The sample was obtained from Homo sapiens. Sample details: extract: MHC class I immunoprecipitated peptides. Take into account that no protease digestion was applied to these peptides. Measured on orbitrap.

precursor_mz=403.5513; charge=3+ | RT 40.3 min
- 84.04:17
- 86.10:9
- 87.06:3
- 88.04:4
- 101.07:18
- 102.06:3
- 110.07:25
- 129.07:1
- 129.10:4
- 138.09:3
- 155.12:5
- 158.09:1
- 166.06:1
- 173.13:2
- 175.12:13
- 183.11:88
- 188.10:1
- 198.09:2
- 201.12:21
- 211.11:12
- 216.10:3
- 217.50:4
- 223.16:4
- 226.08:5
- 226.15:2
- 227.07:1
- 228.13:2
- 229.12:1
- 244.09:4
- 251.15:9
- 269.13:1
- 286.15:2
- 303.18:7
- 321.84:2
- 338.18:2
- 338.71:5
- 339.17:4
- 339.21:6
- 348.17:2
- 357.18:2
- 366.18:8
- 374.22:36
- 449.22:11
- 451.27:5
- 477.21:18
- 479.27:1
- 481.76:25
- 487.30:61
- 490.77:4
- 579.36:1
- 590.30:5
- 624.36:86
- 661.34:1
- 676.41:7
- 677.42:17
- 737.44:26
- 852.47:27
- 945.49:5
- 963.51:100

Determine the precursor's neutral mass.
1207.632 Da, which is the difference m/z − 1.00728 multiplied by 3.

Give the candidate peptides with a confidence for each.
EVQDLHLAQR (99%)

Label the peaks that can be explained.
84.04 [immonium E-H2O], 86.10 [immonium L/I], 88.04 [immonium D], 101.07 [immonium Q], 102.06 [a1], 110.07 [immonium H], 158.09 [y1-NH3], 175.12 [y1], 201.12 [a2], 211.11 [b2-H2O], 216.10 [int(QD-CO)], 223.16 [int(LH-CO)], 228.13 [int(VQ)], 229.12 [b2], 244.09 [int(QD)], 251.15 [int(LH)], 286.15 [y2-NH3], 303.18 [y2], 339.17 [b3-H2O], 357.18 [y3-NH3], 366.18 [int(DLH)], 374.22 [y3], 481.76 [y8-H2O++], 487.30 [y4], 490.77 [y8++], 624.36 [y5], 737.44 [y6], 852.47 [y7], 963.51 [y8-NH3]

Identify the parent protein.
Membrane-bound acylglycerophosphatidylinositol O-acyltransferase MBOAT7 (MBOAT7, Q96N66), residues 118 to 127.